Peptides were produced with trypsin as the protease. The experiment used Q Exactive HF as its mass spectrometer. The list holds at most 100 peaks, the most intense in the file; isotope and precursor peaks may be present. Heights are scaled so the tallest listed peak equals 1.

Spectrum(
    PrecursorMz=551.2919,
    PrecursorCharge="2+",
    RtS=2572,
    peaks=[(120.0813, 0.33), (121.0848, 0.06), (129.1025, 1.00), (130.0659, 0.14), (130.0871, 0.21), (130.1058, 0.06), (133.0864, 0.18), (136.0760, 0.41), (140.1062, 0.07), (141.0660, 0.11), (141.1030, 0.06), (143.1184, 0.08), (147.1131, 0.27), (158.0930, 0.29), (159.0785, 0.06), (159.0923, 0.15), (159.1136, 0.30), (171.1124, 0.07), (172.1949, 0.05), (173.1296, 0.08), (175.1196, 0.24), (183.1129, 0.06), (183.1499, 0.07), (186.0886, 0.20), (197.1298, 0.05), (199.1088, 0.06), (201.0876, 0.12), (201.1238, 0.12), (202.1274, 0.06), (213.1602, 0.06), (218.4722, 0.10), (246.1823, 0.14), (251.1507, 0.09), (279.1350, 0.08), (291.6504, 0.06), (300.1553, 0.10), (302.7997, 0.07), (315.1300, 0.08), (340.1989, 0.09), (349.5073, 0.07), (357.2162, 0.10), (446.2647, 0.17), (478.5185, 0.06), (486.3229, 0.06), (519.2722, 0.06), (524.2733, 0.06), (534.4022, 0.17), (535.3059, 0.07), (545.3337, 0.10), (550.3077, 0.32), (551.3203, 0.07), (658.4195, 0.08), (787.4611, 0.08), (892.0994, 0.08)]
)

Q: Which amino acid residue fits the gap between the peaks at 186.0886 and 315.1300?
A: Spacing 129.0414 -> glutamate (E), residue mass 129.0426.

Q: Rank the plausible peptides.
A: NAEELVAEVK (confidence 99%)

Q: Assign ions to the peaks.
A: 129.1025 [y(1)-H2O], 158.0930 [a(2)], 147.1131 [y(1)], 130.0871 [y(1)-NH3], 186.0886 [b(2)], 446.2647 [y(4)], 246.1823 [y(2)], 545.3337 [y(5)], 357.2162 [y(3)-H2O], 300.1553 [internal VAE], 315.1300 [b(3)], 658.4195 [y(6)], 787.4611 [y(7)], 130.1058 [y(1)-H2O 13C]

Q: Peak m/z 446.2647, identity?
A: That peak, m/z 446.2647, is y(4): the last 4 residues (AEVK), charge 1+.

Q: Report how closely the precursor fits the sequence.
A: The calculated value is m/z 551.2930, and the resulting error is -1.9 ppm.

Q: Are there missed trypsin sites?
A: There are none.